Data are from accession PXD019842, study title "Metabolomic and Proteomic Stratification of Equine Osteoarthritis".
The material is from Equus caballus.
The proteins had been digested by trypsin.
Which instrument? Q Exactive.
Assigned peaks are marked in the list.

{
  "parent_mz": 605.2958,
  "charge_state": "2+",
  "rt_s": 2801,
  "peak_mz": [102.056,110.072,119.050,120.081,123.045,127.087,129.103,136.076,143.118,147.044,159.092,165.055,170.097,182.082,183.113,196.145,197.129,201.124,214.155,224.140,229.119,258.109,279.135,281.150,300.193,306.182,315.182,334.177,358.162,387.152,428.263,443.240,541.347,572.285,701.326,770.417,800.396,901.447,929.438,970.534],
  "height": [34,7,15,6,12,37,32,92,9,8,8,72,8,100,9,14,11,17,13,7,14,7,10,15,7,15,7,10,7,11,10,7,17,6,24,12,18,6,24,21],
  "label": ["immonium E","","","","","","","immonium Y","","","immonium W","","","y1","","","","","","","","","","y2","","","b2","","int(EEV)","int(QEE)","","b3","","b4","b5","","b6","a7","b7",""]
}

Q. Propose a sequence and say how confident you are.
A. KWQEEVEVY (99%)

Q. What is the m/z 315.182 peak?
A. For m/z 315.182, the assignment is b2: the first 2 residues (KW), charge 1+.

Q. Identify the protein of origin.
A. Apolipoprotein A-I (APOA1, A0A9L0RR06), residues 130 to 138.